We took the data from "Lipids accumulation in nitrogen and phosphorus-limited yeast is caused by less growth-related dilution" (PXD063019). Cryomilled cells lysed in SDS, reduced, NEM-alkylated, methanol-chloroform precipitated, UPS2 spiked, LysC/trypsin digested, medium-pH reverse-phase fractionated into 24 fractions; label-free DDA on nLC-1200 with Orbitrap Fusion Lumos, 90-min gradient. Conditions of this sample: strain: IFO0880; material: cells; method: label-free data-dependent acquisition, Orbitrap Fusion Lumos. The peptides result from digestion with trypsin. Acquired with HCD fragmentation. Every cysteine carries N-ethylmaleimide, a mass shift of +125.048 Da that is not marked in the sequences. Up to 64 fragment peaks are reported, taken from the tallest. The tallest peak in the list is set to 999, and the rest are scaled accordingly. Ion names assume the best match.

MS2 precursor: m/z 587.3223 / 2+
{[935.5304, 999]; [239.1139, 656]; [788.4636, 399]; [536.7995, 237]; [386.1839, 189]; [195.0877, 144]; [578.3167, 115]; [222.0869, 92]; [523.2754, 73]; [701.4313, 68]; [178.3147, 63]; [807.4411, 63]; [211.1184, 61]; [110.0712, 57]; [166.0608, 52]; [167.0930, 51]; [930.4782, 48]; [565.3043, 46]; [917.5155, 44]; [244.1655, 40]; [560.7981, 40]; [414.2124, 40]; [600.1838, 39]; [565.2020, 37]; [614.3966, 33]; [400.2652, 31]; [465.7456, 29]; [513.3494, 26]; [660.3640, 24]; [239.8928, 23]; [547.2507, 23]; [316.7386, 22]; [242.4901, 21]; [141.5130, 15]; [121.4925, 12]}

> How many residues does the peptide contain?
Length: 10 residues.

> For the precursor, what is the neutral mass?
1172.630 Da, i.e. (m/z − 1.00728) × 2.

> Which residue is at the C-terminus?
K, lysine.

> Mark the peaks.
Imm-H: 110.0712
a2: 211.1184
b2: 239.1139
y2: 244.1655
b3: 386.1839
y3: 400.2652
b8++: 465.7456
y4: 513.3494
y9++: 536.7995
p-H2O++: 578.3167
y5: 614.3966
y6: 701.4313
y7: 788.4636
y8-H2O: 917.5155
b8: 930.4782
y8: 935.5304

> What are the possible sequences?
THFSSTLRPK, probability 99%